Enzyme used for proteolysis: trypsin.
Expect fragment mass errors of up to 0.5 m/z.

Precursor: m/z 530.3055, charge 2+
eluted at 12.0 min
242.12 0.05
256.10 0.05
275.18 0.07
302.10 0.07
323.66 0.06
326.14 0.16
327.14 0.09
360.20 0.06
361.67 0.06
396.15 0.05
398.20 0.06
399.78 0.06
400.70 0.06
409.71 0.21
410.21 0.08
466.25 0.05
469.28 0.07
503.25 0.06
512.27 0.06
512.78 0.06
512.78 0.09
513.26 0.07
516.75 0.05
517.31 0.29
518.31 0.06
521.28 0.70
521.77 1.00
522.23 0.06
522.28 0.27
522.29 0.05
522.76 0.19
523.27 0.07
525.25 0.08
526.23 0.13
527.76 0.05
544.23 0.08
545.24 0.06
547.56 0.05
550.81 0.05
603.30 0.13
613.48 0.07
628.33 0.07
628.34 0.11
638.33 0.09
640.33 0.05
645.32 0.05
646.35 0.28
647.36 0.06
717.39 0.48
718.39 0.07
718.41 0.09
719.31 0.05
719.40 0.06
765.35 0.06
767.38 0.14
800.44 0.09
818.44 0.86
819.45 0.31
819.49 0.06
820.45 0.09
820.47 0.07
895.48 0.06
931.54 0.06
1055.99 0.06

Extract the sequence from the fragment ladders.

At charge 2+, a precursor m/z of 530.3055 gives a neutral mass of 1058.596 Da.

From the C-terminus, the y series, with water plus one proton (19.018) as its origin:
y2 275.18: +256.16 = perhaps K/Q + K/Q
y4 517.31: +242.13 = possibly E + L/I, or K/Q + N (order not shown)
y5 646.35: +129.04 = E
y6 717.39: +71.04 = A
y7 818.44: +101.05 = T
y8 931.54: +113.10 = L/I
End of the y ladder to MH+: 128.06 = K/Q

Combined: (K/Q)LTAE<242.13><256.16>. These steps give only the mass of each gap. Leu and Ile weigh the same, so both are written L.

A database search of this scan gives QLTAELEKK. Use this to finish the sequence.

242.13: LE, 242.127 by calculation
256.16: KK, 256.190 by calculation
The whole peptide comes to 1058.597 Da, against 1058.596 measured.

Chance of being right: 0.99
Interpreted peaks:
242.12,b2
275.18,y2
323.66,y5(2+)
326.14,b3-NH3
396.15,b4-H2O
409.71,y7(2+)
466.25,y8(2+)
517.31,y4
518.31,y4 isotope
521.28,p-H2O(2+)
525.25,b5-H2O
526.23,b5-NH3
628.34,y5-H2O or a6
638.33,b6-H2O
646.35,y5
647.36,y5 isotope
717.39,y6
718.39,y6 isotope
767.38,b7-H2O
800.44,y7-H2O
818.44,y7
819.45,y7 isotope
895.48,b8-H2O
931.54,y8